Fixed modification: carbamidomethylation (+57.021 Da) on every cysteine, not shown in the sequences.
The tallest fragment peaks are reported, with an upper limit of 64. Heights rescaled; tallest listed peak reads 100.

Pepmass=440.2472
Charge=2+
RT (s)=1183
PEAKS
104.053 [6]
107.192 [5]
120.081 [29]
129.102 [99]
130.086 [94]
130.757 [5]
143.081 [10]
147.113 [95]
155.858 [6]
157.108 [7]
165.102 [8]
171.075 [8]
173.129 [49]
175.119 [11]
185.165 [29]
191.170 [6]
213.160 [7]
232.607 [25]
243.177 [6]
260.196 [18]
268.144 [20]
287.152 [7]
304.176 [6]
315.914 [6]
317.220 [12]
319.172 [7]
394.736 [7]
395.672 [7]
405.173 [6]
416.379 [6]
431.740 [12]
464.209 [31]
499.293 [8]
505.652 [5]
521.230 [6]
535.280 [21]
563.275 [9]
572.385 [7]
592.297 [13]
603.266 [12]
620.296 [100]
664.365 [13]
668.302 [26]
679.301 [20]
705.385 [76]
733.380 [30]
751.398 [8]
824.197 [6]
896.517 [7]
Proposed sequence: RFCVGLK
ID confidence: 0.98
Elemental formula: C39H66N12O9S; Explained intensity: 64%
Labelled peaks: 147.113 [y1] | 260.196 [y2] | 317.220 [y3] | 304.176 [b2] | 464.209 [b3] | 563.275 [b4] | 620.296 [b5] | 733.380 [b6] | 129.102 [y1-H2O] | 130.086 [y1-NH3] | 287.152 [b2-NH3] | 603.266 [b5-NH3] | 535.280 [a4] | 592.297 [a5] | 705.385 [a6] | 120.081 [immonium F]

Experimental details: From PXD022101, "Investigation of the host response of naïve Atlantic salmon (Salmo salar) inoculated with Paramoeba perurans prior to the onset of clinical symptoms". The sample originates from Salmo salar. Protease for the digest: trypsin. Note that the data were acquired on Q Exactive with HCD fragmentation.